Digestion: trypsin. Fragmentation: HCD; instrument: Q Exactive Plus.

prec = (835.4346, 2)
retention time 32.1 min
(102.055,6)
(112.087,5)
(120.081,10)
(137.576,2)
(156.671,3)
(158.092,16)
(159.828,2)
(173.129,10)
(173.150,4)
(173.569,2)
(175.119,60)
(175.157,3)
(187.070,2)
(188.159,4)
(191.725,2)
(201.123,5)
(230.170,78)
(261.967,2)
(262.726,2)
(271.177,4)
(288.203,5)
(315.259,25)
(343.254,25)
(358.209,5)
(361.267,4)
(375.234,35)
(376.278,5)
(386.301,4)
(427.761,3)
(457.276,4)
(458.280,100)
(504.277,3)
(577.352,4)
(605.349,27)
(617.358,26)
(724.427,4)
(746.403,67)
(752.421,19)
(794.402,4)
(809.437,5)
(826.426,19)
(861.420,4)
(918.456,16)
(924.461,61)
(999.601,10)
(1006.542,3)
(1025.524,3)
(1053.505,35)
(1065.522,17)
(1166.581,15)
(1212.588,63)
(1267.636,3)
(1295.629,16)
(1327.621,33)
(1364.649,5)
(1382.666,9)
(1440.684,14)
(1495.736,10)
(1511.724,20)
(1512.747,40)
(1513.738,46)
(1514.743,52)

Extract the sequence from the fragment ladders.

A neutral mass of 1668.855 Da follows from the precursor at m/z 835.4346 with charge 2+.

y series, read from the C-terminus, beginning at water plus a proton (19.018):
y1 175.119: +156.101 = R
y2 288.203: +113.084 = L/I
y3 375.234: +87.031 = S
y4 504.277: +129.043 = E
y5 617.358: +113.081 = L/I
y6 746.403: +129.045 = E
y7 861.420: +115.017 = D
y8 918.456: +57.036 = G
y9 1065.522: +147.066 = F
y10 1212.588: +147.066 = F
y11 1327.621: +115.033 = D
Whole peptide (MH+) minus the last y ion: 342.24 = L/I with the terminal +229.16

Take a proton (1.007) as the start and read the b series from the N-terminus:
b1 343.254: +342.247 = L/I with the terminal +229.16
b2 458.280: +115.026 = D
b3 605.349: +147.069 = F
b4 752.421: +147.072 = F
b5 809.437: +57.016 = G
b6 924.461: +115.024 = D
b7 1053.505: +129.044 = E
b8 1166.581: +113.076 = L/I
b9 1295.629: +129.048 = E
b10 1382.666: +87.037 = S
b11 1495.736: +113.070 = L/I
From the end of the b ladder to the whole peptide (MH+, less water): 156.12 = R

The match is the peptide [TMT6plex]-LDFFGDELESLR. Its calculated mass is 1668.856 Da. Telling L from I takes more than these masses.

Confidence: 99%
Interpreted peaks:
b2: 458.280
intact tag: 230.170
y6: 746.403
y10: 1212.588
b6: 924.461
y1: 175.119
y3: 375.234
b7: 1053.505
y11: 1327.621
b3: 605.349
y5: 617.358
a1: 315.259
b1: 343.254
parent-H2O^2: 826.426
b4: 752.421
y9: 1065.522
y8: 918.456
y1-NH3: 158.092
b9: 1295.629
b8: 1166.581
int. SL-CO: 173.129
b11: 1495.736
immonium F: 120.081
b10: 1382.666
immonium E: 102.055
b5: 809.437
int. SL: 201.123
y2: 288.203
y3-NH3: 358.209
immonium R-NH3: 112.087
b10-H2O: 1364.649
a4: 724.427
y2-NH3: 271.177
y7: 861.420
a3: 577.352
y4: 504.277
a9: 1267.636